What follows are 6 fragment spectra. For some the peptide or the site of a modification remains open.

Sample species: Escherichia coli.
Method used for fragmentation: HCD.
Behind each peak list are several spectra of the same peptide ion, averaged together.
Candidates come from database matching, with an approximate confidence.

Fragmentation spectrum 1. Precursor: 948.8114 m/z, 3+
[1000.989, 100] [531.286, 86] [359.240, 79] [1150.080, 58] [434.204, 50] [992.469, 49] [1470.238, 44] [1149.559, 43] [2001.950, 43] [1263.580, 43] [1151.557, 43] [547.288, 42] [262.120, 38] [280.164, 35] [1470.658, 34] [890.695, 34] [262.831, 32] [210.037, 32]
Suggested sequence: ITFNAPTVPVVNNVDVKC[+57.0215]ETN[+0.9840]GDAIR
Probability correct: 0.55
Peak annotations:
[1000.989, 100](y18^2) [531.286, 86](y5) [359.240, 79](y3) [1150.080, 58](y21^2 isotope) [434.204, 50](int TFNA) [992.469, 49](y18-NH3^2) [1470.238, 44](none) [1149.559, 43](y21^2) [2001.950, 43](none) [1263.580, 43](y11) [1151.557, 43](none) [547.288, 42](b5) [262.120, 38](int FN) [280.164, 35](none) [1470.658, 34](none) [890.695, 34](none) [262.831, 32](none) [210.037, 32](none)

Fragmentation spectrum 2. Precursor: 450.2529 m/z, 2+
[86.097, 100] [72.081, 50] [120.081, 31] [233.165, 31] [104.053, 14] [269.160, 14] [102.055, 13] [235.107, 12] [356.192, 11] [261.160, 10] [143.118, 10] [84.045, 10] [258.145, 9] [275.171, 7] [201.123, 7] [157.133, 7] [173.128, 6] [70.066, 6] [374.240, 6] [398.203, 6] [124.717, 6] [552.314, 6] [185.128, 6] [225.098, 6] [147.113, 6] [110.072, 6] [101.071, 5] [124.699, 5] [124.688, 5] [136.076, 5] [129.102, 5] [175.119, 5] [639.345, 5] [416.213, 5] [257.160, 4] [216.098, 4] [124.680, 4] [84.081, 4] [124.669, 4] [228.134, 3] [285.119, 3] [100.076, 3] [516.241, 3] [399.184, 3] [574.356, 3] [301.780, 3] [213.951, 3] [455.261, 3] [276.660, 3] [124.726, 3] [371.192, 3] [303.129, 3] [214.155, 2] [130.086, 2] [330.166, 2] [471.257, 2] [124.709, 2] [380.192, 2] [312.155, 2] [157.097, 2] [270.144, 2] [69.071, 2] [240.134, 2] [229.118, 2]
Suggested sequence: IFSPVSHL
Probability correct: 0.99
Share of listed intensity explained: 58%
Order not fixed by the main ion series: I1-F2, H7-L8
Peak annotations:
[86.097, 100](L/I immonium) [72.081, 50](V immonium) [120.081, 31](F immonium) [233.165, 31](a2) [104.053, 14](none) [269.160, 14](y2) [102.055, 13](none) [235.107, 12](int FS) [356.192, 11](y3) [261.160, 10](b2) [143.118, 10](none) [84.045, 10](none) [258.145, 9](none) [275.171, 7](none) [201.123, 7](none) [157.133, 7](none) [173.128, 6](none) [70.066, 6](P immonium) [374.240, 6](none) [398.203, 6](none) [124.717, 6](none) [552.314, 6](y5) [185.128, 6](none) [225.098, 6](int SH) [147.113, 6](none) [110.072, 6](H immonium) [101.071, 5](none) [124.699, 5](none) [124.688, 5](none) [136.076, 5](none) [129.102, 5](none) [175.119, 5](none) [639.345, 5](y6) [416.213, 5](none) [257.160, 4](none) [216.098, 4](none) [124.680, 4](none) [84.081, 4](none) [124.669, 4](none) [228.134, 3](y4^2) [285.119, 3](none) [100.076, 3](none) [516.241, 3](none) [399.184, 3](none) [574.356, 3](none) [301.780, 3](none) [213.951, 3](none) [455.261, 3](y4) [276.660, 3](y5^2) [124.726, 3](none) [371.192, 3](int SPVS) [303.129, 3](none) [214.155, 2](none) [130.086, 2](none) [330.166, 2](none) [471.257, 2](none) [124.709, 2](none) [380.192, 2](none) [312.155, 2](none) [157.097, 2](none) [270.144, 2](none) [69.071, 2](none) [240.134, 2](none) [229.118, 2](none)

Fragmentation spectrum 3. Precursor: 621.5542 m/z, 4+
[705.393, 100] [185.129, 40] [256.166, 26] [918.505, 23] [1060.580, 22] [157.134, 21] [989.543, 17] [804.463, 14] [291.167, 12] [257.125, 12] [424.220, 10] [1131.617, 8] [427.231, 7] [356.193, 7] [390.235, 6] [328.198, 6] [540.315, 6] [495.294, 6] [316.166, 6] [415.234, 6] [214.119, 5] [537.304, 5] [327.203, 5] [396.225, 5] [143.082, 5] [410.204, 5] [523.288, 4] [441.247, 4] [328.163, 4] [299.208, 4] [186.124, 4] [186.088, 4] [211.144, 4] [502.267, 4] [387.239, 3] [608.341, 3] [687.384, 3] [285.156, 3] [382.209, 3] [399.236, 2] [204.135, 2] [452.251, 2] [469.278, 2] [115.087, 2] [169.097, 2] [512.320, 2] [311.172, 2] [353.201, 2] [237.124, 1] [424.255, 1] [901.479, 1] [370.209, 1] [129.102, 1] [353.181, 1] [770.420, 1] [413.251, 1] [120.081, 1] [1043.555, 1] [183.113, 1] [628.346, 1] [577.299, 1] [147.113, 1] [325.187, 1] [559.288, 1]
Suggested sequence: unknown

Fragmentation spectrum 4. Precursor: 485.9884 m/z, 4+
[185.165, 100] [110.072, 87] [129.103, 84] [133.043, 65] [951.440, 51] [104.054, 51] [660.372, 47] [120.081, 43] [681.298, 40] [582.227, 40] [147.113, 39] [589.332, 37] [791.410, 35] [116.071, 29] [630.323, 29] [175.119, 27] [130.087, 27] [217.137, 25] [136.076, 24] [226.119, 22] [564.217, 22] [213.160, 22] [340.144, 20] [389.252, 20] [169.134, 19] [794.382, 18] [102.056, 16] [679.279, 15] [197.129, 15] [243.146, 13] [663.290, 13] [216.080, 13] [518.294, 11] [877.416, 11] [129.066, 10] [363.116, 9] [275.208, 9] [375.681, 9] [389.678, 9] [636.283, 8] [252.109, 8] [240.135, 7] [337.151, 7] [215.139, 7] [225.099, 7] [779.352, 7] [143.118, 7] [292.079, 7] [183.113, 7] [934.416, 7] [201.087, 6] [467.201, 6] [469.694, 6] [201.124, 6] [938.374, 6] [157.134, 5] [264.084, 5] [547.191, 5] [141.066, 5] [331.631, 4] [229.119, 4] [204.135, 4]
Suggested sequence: IVGGHSQDPVC[+57.0215]MAAENKK
Probability correct: 0.99
Share of listed intensity explained: 62%
Order not fixed by the main ion series: I1-V2, G3-D8, P9-V10
Peak annotations:
[185.165, 100](a2) [110.072, 87](H immonium) [129.103, 84](y1-H2O) [133.043, 65](C(cam) immonium) [951.440, 51](y8) [104.054, 51](M immonium) [660.372, 47](y6) [120.081, 43](none) [681.298, 40](none) [582.227, 40](none) [147.113, 39](y1) [589.332, 37](y5) [791.410, 35](y7) [116.071, 29](none) [630.323, 29](none) [175.119, 27](none) [130.087, 27](y1-NH3) [217.137, 25](none) [136.076, 24](none) [226.119, 22](none) [564.217, 22](none) [213.160, 22](b2) [340.144, 20](none) [389.252, 20](y3) [169.134, 19](int PV-CO) [794.382, 18](b8) [102.056, 16](E immonium) [679.279, 15](none) [197.129, 15](int PV) [243.146, 13](int NK) [663.290, 13](none) [216.080, 13](none) [518.294, 11](y4) [877.416, 11](none) [129.066, 10](none) [363.116, 9](int C[+57.0215]MA) [275.208, 9](y2) [375.681, 9](none) [389.678, 9](none) [636.283, 8](none) [252.109, 8](int GGH) [240.135, 7](none) [337.151, 7](none) [215.139, 7](none) [225.099, 7](int HS) [779.352, 7](none) [143.118, 7](none) [292.079, 7](int C[+57.0215]M) [183.113, 7](none) [934.416, 7](y8-NH3) [201.087, 6](int AE) [467.201, 6](none) [469.694, 6](none) [201.124, 6](none) [938.374, 6](none) [157.134, 5](none) [264.084, 5](int C[+57.0215]M-CO) [547.191, 5](none) [141.066, 5](none) [331.631, 4](none) [229.119, 4](none) [204.135, 4](none)

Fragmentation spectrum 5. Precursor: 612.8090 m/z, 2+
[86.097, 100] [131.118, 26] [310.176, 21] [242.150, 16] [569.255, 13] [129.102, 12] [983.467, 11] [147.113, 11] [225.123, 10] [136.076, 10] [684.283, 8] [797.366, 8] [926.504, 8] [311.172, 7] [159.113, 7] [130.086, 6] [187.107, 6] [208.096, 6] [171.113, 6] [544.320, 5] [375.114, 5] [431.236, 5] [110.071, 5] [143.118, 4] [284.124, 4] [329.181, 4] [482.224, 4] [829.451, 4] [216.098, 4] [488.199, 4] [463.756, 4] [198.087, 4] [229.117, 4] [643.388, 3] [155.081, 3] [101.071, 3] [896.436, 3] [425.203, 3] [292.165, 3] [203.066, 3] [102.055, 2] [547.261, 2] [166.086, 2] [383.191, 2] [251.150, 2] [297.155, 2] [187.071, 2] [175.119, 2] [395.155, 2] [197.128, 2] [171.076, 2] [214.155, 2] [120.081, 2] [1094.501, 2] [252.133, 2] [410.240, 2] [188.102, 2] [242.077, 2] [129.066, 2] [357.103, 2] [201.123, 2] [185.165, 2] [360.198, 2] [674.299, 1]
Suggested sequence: IQSVLDSGDYK
Probability correct: 0.99
Share of listed intensity explained: 71%
Order not fixed by the main ion series: I1-Q2
Peak annotations:
[86.097, 100](L/I immonium) [131.118, 26](none) [310.176, 21](y2) [242.150, 16](b2) [569.255, 13](y5) [129.102, 12](y1-H2O) [983.467, 11](y9) [147.113, 11](y1) [225.123, 10](b2-NH3) [136.076, 10](Y immonium) [684.283, 8](y6) [797.366, 8](y7) [926.504, 8](none) [311.172, 7](b3-H2O) [159.113, 7](int SV-CO) [130.086, 6](y1-NH3) [187.107, 6](int SV) [208.096, 6](none) [171.113, 6](none) [544.320, 5](none) [375.114, 5](int DSGD) [431.236, 5](none) [110.071, 5](none) [143.118, 4](none) [284.124, 4](none) [329.181, 4](b3) [482.224, 4](y4) [829.451, 4](none) [216.098, 4](int QS) [488.199, 4](none) [463.756, 4](none) [198.087, 4](int QS-H2O) [229.117, 4](int LD) [643.388, 3](none) [155.081, 3](none) [101.071, 3](Q immonium) [896.436, 3](y8) [425.203, 3](y3) [292.165, 3](y2-H2O) [203.066, 3](int DS) [102.055, 2](none) [547.261, 2](y10-H2O^2) [166.086, 2](none) [383.191, 2](none) [251.150, 2](none) [297.155, 2](none) [187.071, 2](none) [175.119, 2](none) [395.155, 2](none) [197.128, 2](none) [171.076, 2](none) [214.155, 2](a2) [120.081, 2](none) [1094.501, 2](y10-NH3) [252.133, 2](none) [410.240, 2](b4-H2O) [188.102, 2](int QS-CO) [242.077, 2](none) [129.066, 2](none) [357.103, 2](none) [201.123, 2](int LD-CO) [185.165, 2](none) [360.198, 2](none) [674.299, 1](none)

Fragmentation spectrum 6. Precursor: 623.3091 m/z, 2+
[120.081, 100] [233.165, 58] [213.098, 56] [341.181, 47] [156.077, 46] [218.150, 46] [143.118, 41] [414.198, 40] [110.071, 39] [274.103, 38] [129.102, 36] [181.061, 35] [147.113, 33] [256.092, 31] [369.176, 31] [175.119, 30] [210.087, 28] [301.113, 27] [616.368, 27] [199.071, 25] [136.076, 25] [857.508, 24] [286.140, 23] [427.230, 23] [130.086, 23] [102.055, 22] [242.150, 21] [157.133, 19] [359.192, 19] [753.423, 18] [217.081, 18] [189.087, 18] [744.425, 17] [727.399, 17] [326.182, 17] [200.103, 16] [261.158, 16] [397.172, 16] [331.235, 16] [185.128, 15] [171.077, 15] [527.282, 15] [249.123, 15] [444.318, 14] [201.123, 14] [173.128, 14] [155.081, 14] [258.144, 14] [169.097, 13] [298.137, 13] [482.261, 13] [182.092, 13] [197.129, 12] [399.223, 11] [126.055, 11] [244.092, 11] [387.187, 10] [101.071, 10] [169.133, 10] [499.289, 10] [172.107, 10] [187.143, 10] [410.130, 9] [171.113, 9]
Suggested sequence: IFEDNSLTIGH
Probability correct: 0.99
Share of listed intensity explained: 25%
Order not fixed by the main ion series: I1-F2, E3-L7
Peak annotations:
[120.081, 100](F immonium) [233.165, 58](a2) [213.098, 56](y2) [341.181, 47](none) [156.077, 46](y1) [218.150, 46](none) [143.118, 41](none) [414.198, 40](none) [110.071, 39](H immonium) [274.103, 38](none) [129.102, 36](none) [181.061, 35](none) [147.113, 33](none) [256.092, 31](none) [369.176, 31](none) [175.119, 30](none) [210.087, 28](none) [301.113, 27](none) [616.368, 27](none) [199.071, 25](none) [136.076, 25](none) [857.508, 24](none) [286.140, 23](none) [427.230, 23](y4) [130.086, 23](none) [102.055, 22](E immonium) [242.150, 21](none) [157.133, 19](none) [359.192, 19](none) [753.423, 18](none) [217.081, 18](none) [189.087, 18](none) [744.425, 17](none) [727.399, 17](none) [326.182, 17](y3) [200.103, 16](none) [261.158, 16](b2) [397.172, 16](none) [331.235, 16](none) [185.128, 15](none) [171.077, 15](none) [527.282, 15](none) [249.123, 15](none) [444.318, 14](none) [201.123, 14](none) [173.128, 14](none) [155.081, 14](none) [258.144, 14](none) [169.097, 13](none) [298.137, 13](none) [482.261, 13](none) [182.092, 13](none) [197.129, 12](none) [399.223, 11](none) [126.055, 11](none) [244.092, 11](none) [387.187, 10](none) [101.071, 10](none) [169.133, 10](none) [499.289, 10](none) [172.107, 10](none) [187.143, 10](none) [410.130, 9](none) [171.113, 9](none)